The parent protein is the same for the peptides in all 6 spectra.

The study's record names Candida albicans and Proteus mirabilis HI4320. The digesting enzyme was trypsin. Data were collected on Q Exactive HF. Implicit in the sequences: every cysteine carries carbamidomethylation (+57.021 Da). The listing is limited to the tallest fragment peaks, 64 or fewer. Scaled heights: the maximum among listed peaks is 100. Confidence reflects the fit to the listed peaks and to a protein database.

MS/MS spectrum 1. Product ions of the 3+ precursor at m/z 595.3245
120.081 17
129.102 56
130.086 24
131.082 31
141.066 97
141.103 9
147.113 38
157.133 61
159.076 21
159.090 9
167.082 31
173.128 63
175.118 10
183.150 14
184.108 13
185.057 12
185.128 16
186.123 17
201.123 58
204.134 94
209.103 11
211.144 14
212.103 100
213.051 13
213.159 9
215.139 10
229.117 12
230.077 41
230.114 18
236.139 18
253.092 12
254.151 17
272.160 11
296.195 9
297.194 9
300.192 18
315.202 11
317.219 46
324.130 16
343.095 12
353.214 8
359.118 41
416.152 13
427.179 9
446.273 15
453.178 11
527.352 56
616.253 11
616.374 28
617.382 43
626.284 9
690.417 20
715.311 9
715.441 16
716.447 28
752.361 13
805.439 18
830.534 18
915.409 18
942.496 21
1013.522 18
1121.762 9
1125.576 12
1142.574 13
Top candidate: GTAISLVEAHDYPLLGK (99%)
Identified fragments:
120.081 17 n/a
129.102 56 y1-H2O
130.086 24 y1-NH3
131.082 31 a2
141.066 97 b2-H2O
141.103 9 n/a
147.113 38 y1
157.133 61 internal-AI-CO
159.076 21 b2
159.090 9 n/a
167.082 31 n/a
173.128 63 internal-IS-CO
175.118 10 n/a
183.150 14 internal-PL-CO
184.108 13 n/a
185.057 12 n/a
185.128 16 internal-AI
186.123 17 y2-H2O
201.123 58 internal-IS
204.134 94 y2
209.103 11 internal-AH
211.144 14 internal-PL
212.103 100 b3-H2O
213.051 13 n/a
213.159 9 internal-LV
215.139 10 n/a
229.117 12 internal-VE
230.077 41 n/a
230.114 18 b3
236.139 18 n/a
253.092 12 internal-HD
254.151 17 internal-AIS-H2O
272.160 11 internal-AIS
296.195 9 n/a
297.194 9 n/a
300.192 18 y3-NH3
315.202 11 n/a
317.219 46 y3
324.130 16 internal-AHD
343.095 12 n/a
353.214 8 n/a
359.118 41 n/a
416.152 13 internal-HDY
427.179 9 n/a
446.273 15 n/a
453.178 11 n/a
527.352 56 y5
616.253 11 n/a
616.374 28 n/a
617.382 43 n/a
626.284 9 n/a
690.417 20 y6
715.311 9 n/a
715.441 16 n/a
716.447 28 n/a
752.361 13 n/a
805.439 18 y7
830.534 18 n/a
915.409 18 n/a
942.496 21 y8
1013.522 18 y9
1121.762 9 n/a
1125.576 12 y10-NH3
1142.574 13 y10
Likely also present: DNELVGIITGR (2+, m/z 593.82): 175.118 = y1, 230.077 = b2, 359.118 = b3, 446.273 = y4, 616.374 = y6, 715.441 = y7

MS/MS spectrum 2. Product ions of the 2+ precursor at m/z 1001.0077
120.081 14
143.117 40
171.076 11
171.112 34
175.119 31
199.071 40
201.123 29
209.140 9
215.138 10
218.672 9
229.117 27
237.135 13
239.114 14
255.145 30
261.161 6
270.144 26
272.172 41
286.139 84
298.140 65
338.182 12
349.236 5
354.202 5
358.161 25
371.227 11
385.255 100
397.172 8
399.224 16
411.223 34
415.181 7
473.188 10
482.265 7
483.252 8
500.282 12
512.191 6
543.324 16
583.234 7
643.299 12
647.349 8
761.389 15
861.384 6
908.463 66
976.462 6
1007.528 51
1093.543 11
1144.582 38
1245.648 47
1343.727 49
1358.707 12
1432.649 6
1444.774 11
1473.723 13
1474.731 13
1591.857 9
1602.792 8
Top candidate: GLDLEDITHVFNFDLPR (99%)
Identified fragments:
120.081 14 immonium F
143.117 40 a2
171.076 11 n/a
171.112 34 b2
175.119 31 y1
199.071 40 n/a
201.123 29 internal-LD-CO
209.140 9 internal-HV-CO
215.138 10 internal-IT
218.672 9 n/a
229.117 27 internal-LD
237.135 13 internal-HV
239.114 14 internal-TH
255.145 30 y2-NH3
261.161 6 n/a
270.144 26 n/a
272.172 41 y2
286.139 84 b3
298.140 65 n/a
338.182 12 internal-THV
349.236 5 n/a
354.202 5 n/a
358.161 25 internal-DLE
371.227 11 a4
385.255 100 y3
397.172 8 n/a
399.224 16 b4
411.223 34 n/a
415.181 7 n/a
473.188 10 internal-DLED
482.265 7 y4-H2O
483.252 8 y4-NH3
500.282 12 y4
512.191 6 n/a
543.324 16 n/a
583.234 7 n/a
643.299 12 b6
647.349 8 y5
761.389 15 y6
861.384 6 n/a
908.463 66 y7
976.462 6 b9-H2O
1007.528 51 y8
1093.543 11 b10
1144.582 38 y9
1245.648 47 y10
1343.727 49 n/a
1358.707 12 y11
1432.649 6 n/a
1444.774 11 n/a
1473.723 13 y12
1474.731 13 y12 M+1
1591.857 9 n/a
1602.792 8 y13

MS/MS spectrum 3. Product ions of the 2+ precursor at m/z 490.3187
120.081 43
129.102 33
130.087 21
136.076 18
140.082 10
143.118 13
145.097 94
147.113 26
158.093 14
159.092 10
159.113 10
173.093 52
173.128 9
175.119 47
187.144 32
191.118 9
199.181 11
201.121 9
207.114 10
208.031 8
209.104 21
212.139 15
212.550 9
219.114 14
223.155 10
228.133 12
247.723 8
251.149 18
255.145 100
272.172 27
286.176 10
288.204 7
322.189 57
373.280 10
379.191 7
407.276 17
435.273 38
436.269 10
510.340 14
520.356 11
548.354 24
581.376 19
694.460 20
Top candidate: TALLAHLLK (99%)
Identified fragments:
120.081 43 n/a
129.102 33 y1-H2O
130.087 21 y1-NH3
136.076 18 n/a
140.082 10 n/a
143.118 13 n/a
145.097 94 a2
147.113 26 y1
158.093 14 n/a
159.092 10 n/a
159.113 10 n/a
173.093 52 b2
173.128 9 n/a
175.119 47 n/a
187.144 32 n/a
191.118 9 n/a
199.181 11 n/a
201.121 9 n/a
207.114 10 n/a
208.031 8 n/a
209.104 21 n/a
212.139 15 n/a
212.550 9 n/a
219.114 14 n/a
223.155 10 n/a
228.133 12 n/a
247.723 8 n/a
251.149 18 n/a
255.145 100 n/a
272.172 27 n/a
286.176 10 b3
288.204 7 n/a
322.189 57 internal-LAH
373.280 10 y3
379.191 7 n/a
407.276 17 n/a
435.273 38 internal-LLAH
436.269 10 n/a
510.340 14 y4
520.356 11 n/a
548.354 24 n/a
581.376 19 y5
694.460 20 y6

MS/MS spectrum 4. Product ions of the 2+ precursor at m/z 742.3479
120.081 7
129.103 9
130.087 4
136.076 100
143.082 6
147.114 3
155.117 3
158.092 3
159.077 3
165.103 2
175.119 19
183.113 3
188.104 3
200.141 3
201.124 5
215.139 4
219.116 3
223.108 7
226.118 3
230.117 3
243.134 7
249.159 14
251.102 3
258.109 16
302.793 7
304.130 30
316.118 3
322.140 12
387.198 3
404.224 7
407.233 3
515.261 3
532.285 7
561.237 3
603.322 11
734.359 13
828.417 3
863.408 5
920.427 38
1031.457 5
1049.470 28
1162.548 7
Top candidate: ASYLEGEMAQTQR (99%)
Identified fragments:
120.081 7 n/a
129.103 9 n/a
130.087 4 n/a
136.076 100 immonium Y
143.082 6 n/a
147.114 3 n/a
155.117 3 n/a
158.092 3 y1-NH3
159.077 3 b2
165.103 2 n/a
175.119 19 y1
183.113 3 n/a
188.104 3 n/a
200.141 3 n/a
201.124 5 n/a
215.139 4 internal-LE-CO
219.116 3 n/a
223.108 7 internal-SY-CO
226.118 3 n/a
230.117 3 n/a
243.134 7 internal-LE
249.159 14 n/a
251.102 3 internal-SY
258.109 16 n/a
302.793 7 n/a
304.130 30 b3-H2O
316.118 3 n/a
322.140 12 b3
387.198 3 y3-NH3
404.224 7 y3
407.233 3 n/a
515.261 3 y4-NH3
532.285 7 y4
561.237 3 n/a
603.322 11 y5
734.359 13 y6
828.417 3 n/a
863.408 5 y7
920.427 38 y8
1031.457 5 y9-H2O
1049.470 28 y9
1162.548 7 y10

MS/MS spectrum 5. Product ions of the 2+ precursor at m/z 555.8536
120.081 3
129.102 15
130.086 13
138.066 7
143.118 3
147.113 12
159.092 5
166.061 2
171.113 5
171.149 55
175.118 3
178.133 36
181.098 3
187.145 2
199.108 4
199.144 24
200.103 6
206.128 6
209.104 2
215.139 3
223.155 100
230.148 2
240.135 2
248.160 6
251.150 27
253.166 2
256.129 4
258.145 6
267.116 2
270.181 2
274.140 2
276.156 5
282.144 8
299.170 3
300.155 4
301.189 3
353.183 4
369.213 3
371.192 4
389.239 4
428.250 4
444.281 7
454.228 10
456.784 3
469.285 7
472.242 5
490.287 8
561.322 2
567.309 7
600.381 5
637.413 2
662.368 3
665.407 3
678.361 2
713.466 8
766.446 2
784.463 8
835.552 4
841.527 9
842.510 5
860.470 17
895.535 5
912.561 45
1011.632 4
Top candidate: VVAQLRPVTK (99%)
Identified fragments:
120.081 3 n/a
129.102 15 y1-H2O
130.086 13 y1-NH3
138.066 7 n/a
143.118 3 n/a
147.113 12 y1
159.092 5 n/a
166.061 2 n/a
171.113 5 n/a
171.149 55 a2
175.118 3 n/a
178.133 36 n/a
181.098 3 n/a
187.145 2 n/a
199.108 4 n/a
199.144 24 b2
200.103 6 n/a
206.128 6 n/a
209.104 2 n/a
215.139 3 n/a
223.155 100 n/a
230.148 2 y2-H2O
240.135 2 n/a
248.160 6 y2
251.150 27 n/a
253.166 2 n/a
256.129 4 n/a
258.145 6 n/a
267.116 2 n/a
270.181 2 b3
274.140 2 n/a
276.156 5 n/a
282.144 8 n/a
299.170 3 internal-VAQ
300.155 4 n/a
301.189 3 n/a
353.183 4 n/a
369.213 3 n/a
371.192 4 n/a
389.239 4 n/a
428.250 4 n/a
444.281 7 y4
454.228 10 n/a
456.784 3 y8^2+
469.285 7 internal-AQLR
472.242 5 n/a
490.287 8 n/a
561.322 2 n/a
567.309 7 n/a
600.381 5 y5
637.413 2 n/a
662.368 3 n/a
665.407 3 n/a
678.361 2 n/a
713.466 8 y6
766.446 2 n/a
784.463 8 n/a
835.552 4 n/a
841.527 9 y7
842.510 5 n/a
860.470 17 n/a
895.535 5 y8-NH3
912.561 45 y8
1011.632 4 y9
Likely also present: HIPTTATLEK (2+, m/z 555.81): 251.150 = b2, 276.156 = y2, 389.239 = y3, 490.287 = y4, 561.322 = y5, 662.368 = y6, 860.470 = y8

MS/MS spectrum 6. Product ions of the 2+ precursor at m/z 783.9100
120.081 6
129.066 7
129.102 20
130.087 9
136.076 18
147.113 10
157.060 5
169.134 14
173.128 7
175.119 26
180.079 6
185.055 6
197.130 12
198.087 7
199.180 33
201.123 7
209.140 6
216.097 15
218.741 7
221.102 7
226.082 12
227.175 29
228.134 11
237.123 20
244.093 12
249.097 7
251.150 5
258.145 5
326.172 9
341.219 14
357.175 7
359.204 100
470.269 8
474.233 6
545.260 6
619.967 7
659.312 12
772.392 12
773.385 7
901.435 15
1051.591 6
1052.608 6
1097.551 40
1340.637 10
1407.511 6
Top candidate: ILNEPVELNADPSR (99%)
Identified fragments:
120.081 6 n/a
129.066 7 n/a
129.102 20 n/a
130.087 9 n/a
136.076 18 n/a
147.113 10 n/a
157.060 5 n/a
169.134 14 internal-PV-CO
173.128 7 n/a
175.119 26 y1
180.079 6 n/a
185.055 6 n/a
197.130 12 internal-PV
198.087 7 n/a
199.180 33 a2
201.123 7 n/a
209.140 6 n/a
216.097 15 internal-NE-CO
218.741 7 n/a
221.102 7 n/a
226.082 12 internal-NE-H2O
227.175 29 b2
228.134 11 internal-LN
237.123 20 n/a
244.093 12 internal-NE
249.097 7 n/a
251.150 5 n/a
258.145 5 n/a
326.172 9 internal-EPV
341.219 14 b3
357.175 7 internal-LNE
359.204 100 y3
470.269 8 b4
474.233 6 y4
545.260 6 y5
619.967 7 n/a
659.312 12 y6
772.392 12 y7
773.385 7 n/a
901.435 15 y8
1051.591 6 n/a
1052.608 6 n/a
1097.551 40 y10
1340.637 10 y12
1407.511 6 n/a

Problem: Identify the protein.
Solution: ATP-dependent RNA helicase SrmB (srmB, B4F056, Proteus mirabilis).

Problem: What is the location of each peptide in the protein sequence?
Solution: ILNEPVELNADPSR (203-216), TALLAHLLK (236-244), ASYLEGEMAQTQR (275-287), GLDLEDITHVFNFDLPR (311-327), GTAISLVEAHDYPLLGK (346-362), VVAQLRPVTK (375-384).

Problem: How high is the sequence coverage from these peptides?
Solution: 80 of the 451 residues, or 18%.